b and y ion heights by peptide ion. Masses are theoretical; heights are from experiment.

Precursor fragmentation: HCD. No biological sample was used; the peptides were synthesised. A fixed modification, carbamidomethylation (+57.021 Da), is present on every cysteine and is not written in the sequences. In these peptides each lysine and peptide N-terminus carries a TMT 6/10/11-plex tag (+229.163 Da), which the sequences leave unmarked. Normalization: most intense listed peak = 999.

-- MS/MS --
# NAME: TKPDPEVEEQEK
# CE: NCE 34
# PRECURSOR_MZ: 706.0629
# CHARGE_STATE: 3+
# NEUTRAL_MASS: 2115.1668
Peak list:
(344.742 20) b2++;
(376.276 40) y1;
(450.781 999) b4++;
(505.318 40) y2;
(563.829 60) b6++;
(613.363 30) b7++;
(633.377 30) y3;
(677.885 40) b8++;
(742.406 30) b9++;
(762.419 30) y4;
(891.462 40) y5;
(900.555 20) b4;
(990.531 20) y6;
(1216.626 210) y8

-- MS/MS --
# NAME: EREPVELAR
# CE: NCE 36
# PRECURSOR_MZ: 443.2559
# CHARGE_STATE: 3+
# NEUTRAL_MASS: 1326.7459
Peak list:
(175.119 559) y1;
(246.156 110) y2;
(258.161 539) b2++;
(322.682 290) b3++;
(342.706 70) y6++;
(359.240 310) y3;
(371.208 60) b4++;
(420.742 160) b5++;
(485.264 999) b6++;
(488.283 679) y4;
(515.314 20) b2;
(541.806 320) b7++;
(577.324 200) b8++;
(644.357 20) b3;
(684.404 569) y6;
(813.446 90) y7;
(969.520 70) b6

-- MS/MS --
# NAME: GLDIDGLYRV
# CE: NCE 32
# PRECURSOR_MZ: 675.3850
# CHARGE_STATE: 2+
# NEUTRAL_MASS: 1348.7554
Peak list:
(274.187 30) y2;
(287.192 60) b1;
(400.276 70) b2;
(437.251 20) y3;
(515.303 539) b3;
(607.356 999) y5;
(616.845 280) b9++;
(628.387 70) b4;
(722.383 40) y6;
(743.414 759) b5;
(800.435 150) b6;
(835.467 250) y7;
(913.519 170) b7;
(950.494 30) y8;
(1063.578 20) y9;
(1076.583 50) b8

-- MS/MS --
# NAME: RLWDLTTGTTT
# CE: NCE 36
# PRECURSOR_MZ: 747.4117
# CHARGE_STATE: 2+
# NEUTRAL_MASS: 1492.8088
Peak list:
(120.066 190) y1;
(221.113 412) y2;
(322.161 16) y3;
(386.271 222) b1;
(457.276 190) b5++;
(480.230 16) y5;
(507.800 365) b6++;
(558.324 365) b7++;
(586.835 872) b8++;
(637.359 571) b9++;
(685.435 127) b3;
(687.883 270) b10++;
(800.462 999) b4;
(913.546 222) b5;
(1014.593 190) b6;
(1115.641 111) b7;
(1172.662 286) b8;
(1273.710 111) b9;
(1374.758 16) b10

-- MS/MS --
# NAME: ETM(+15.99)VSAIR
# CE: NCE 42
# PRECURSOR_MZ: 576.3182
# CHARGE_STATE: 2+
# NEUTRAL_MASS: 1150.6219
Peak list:
(175.119 999) y1;
(288.203 60) y2;
(359.213 280) b1;
(446.272 80) y4;
(460.260 170) b2;
(545.341 120) y5;
(607.296 110) b3;
(706.364 30) b4;
(793.396 60) b5;
(864.433 50) b6

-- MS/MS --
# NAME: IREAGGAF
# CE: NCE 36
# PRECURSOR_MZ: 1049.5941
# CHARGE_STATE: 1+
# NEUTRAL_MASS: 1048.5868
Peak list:
(343.254 999) b1;
(499.355 901) b2;
(628.398 393) b3;
(699.435 213) b4;
(707.347 508) y7;
(756.457 115) b5;
(813.478 344) b6;
(884.515 393) b7